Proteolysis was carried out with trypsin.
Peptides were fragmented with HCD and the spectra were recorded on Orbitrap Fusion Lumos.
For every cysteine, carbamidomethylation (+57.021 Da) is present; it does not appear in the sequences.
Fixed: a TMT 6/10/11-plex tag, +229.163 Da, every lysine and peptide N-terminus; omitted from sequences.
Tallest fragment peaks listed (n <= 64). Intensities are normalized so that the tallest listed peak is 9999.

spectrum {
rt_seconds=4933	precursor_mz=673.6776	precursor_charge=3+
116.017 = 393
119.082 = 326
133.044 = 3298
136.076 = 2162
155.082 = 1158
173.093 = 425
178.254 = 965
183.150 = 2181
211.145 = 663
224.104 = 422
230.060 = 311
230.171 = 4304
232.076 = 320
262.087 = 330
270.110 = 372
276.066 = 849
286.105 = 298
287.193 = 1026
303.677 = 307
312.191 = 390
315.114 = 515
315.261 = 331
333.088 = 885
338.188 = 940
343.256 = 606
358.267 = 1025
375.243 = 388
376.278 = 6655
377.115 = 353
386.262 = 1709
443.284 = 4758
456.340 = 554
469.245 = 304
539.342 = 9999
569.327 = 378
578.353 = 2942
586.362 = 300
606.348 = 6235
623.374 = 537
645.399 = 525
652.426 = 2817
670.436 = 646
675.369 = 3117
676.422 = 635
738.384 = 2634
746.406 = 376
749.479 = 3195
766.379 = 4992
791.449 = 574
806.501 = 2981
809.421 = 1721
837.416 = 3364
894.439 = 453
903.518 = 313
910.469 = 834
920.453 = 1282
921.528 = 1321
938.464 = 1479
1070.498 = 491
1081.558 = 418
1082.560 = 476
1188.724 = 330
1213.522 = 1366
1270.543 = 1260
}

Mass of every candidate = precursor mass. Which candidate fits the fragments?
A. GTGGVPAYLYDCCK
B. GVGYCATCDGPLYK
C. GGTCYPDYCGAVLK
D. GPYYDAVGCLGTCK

B, namely GVGYCATCDGPLYK. Matched b and y fragment ions: 2 for A, 17 for B, 2 for C and 2 for D.

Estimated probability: 99%
Peak annotations: 133.044 [immonium C(cam)] | 136.076 [immonium Y] | 155.082 [int(GP)] | 173.093 [int(AT)] | 183.150 [int(PL-CO)] | 211.145 [int(PL)] | 230.171 [cleaved tag] | 232.076 [int(CA)] | 262.087 [int(TC)] | 270.110 [int(DGP)] | 276.066 [int(CD)] | 287.193 [b1] | 333.088 [int(CDG)] | 358.267 [a2] | 375.243 [y4^2] | 376.278 [y1] | 377.115 [int(TCD)] | 386.262 [b2] | 443.284 [b3] | 539.342 [y2] | 578.353 [a4] | 606.348 [b4] | 652.426 [y3] | 738.384 [a5] | 749.479 [y4] | 766.379 [b5] | 806.501 [y5] | 809.421 [a6] | 837.416 [b6] | 903.518 [y6-H2O] | 910.469 [a7] | 920.453 [b7-H2O] | 921.528 [y6] | 938.464 [b7] | 1081.558 [y7] | 1082.560 [y7 isotope] | 1213.522 [b9] | 1270.543 [b10]